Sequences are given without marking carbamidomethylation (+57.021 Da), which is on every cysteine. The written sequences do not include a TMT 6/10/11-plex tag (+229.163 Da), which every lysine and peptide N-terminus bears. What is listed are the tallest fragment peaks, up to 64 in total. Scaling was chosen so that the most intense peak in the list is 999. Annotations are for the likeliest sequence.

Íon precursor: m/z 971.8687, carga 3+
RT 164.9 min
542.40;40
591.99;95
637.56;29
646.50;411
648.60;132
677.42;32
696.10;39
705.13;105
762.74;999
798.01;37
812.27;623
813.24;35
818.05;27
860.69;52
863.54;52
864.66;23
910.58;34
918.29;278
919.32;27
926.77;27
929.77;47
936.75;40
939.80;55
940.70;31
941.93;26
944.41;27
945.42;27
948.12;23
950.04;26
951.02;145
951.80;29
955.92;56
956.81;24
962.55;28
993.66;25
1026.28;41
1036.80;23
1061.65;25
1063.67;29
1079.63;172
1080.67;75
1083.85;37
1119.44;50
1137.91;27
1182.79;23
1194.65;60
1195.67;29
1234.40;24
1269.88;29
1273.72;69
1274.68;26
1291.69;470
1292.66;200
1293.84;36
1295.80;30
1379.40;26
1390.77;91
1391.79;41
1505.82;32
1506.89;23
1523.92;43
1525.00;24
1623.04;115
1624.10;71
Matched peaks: 677.42 (y4), 863.54 (y6), 1079.63 (y8), 1194.65 (y9), 1291.69 (y10), 646.50 (y10 2+), 1390.77 (y11), 1505.82 (y12), 951.02 (y16 2+), 1083.85 (b9), 542.40 (b9 2+), 1182.79 (b10), 591.99 (b10 2+), 1295.80 (b11), 648.60 (b11 2+), 705.13 (b12 2+), 1523.92 (b13), 762.74 (b13 2+), 1623.04 (b14), 812.27 (b14 2+), 860.69 (b15 2+), 918.29 (b16 2+), 1026.28 (b18 2+), 1234.40 (b22 2+), 1269.88 (b23 2+), 1061.65 (y8-H2O), 1273.72 (y10-H2O), 864.66 (y6 isotope), 1080.67 (y8 isotope), 1195.67 (y9 isotope), 1292.66 (y10 isotope), 1391.79 (y11 isotope), 1506.89 (y12 isotope), 1525.00 (b13 isotope), 1624.10 (b14 isotope)
Leading candidate: RLVGQGATAVLLDVPN[Deamidated]SEGETEAK (prob. 0.98)
PTMs: deamidation on N16
Formula: C120[13C]8H215N31[15N]2O43
Monoisotopic mass: 2912.5861 Da
Precursor error: -0.6 ppm
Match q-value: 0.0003
From protein: 3-hydroxyacyl-CoA dehydrogenase type-2 (Hsd17b10, O70351)
Precursor neutral mass: 2912.584 Da

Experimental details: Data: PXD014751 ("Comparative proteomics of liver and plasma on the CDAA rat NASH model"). The sample originates from Rattus norvegicus. Experimental condition: strain: Han Wistar (RjHan:WI); time: 12 weeks on diet; diet: CDAA and CSAA animals mixed in one TMT plex. The peptides come from proteins digested with trypsin. The spectra come from Orbitrap Fusion Lumos, and fragmentation was by CID. The fragment scans are low resolution (about ±0.5 m/z).